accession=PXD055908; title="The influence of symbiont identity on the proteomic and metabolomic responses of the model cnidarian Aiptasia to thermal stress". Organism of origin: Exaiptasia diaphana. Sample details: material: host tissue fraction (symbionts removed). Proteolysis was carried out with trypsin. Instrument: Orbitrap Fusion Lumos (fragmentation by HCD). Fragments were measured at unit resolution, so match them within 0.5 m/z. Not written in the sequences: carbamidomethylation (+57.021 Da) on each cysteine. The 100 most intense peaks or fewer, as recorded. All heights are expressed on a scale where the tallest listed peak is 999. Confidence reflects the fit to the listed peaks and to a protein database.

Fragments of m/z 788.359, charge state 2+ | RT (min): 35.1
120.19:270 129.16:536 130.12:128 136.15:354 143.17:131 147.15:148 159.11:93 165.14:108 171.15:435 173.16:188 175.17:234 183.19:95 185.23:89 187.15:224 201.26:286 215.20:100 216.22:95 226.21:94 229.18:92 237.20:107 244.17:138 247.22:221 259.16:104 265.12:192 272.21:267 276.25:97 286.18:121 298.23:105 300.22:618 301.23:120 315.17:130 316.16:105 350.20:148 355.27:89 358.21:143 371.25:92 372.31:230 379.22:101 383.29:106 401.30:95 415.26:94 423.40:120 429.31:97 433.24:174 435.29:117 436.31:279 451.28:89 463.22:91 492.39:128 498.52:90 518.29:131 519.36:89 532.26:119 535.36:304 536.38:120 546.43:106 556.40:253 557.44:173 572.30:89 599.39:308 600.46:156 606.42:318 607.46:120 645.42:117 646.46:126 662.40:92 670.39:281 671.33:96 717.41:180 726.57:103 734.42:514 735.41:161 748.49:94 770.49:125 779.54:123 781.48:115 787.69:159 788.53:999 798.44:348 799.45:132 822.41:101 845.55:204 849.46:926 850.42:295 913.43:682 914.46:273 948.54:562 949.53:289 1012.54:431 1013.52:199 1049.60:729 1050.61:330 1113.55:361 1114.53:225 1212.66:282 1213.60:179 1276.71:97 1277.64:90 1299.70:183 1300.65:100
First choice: LGEYTVDQAYGGM[Oxidation]R
Assignment confidence: near certain
Modifications: oxidation on M13; Chemical formula: C67H102N18O24S; Calculated mass: 1574.7035 Da; Intensity explained: 32%; Protein: Citrate synthase (A0A913X6D9); Location: 69-82; Protein's organism: Exaiptasia diaphana; Order taken from the database: L1-G2, G12-M13
Ions assigned: [(136.15, "Y immonium"), (143.17, "a2+"), (171.15, "b2+"), (175.17, "y1+"), (272.21, "a3+"), (300.22, "b3+"), (379.22, "y3+"), (435.29, "a4+"), (436.31, "y4+"), (463.22, "b4+"), (546.43, "b5-H2O+"), (599.39, "y5+"), (600.46, "y5+ 13C"), (645.42, "b6-H2O+"), (670.39, "y6+"), (671.33, "y6+ 13C"), (779.54, "precursor-H2O++"), (798.44, "y7+"), (799.45, "y7+ 13C"), (913.43, "y8+"), (914.46, "y8+ 13C"), (1012.54, "y9+"), (1013.52, "y9+ 13C"), (1113.55, "y10+"), (1114.53, "y10+ 13C"), (1276.71, "y11+"), (1277.64, "y11+ 13C")]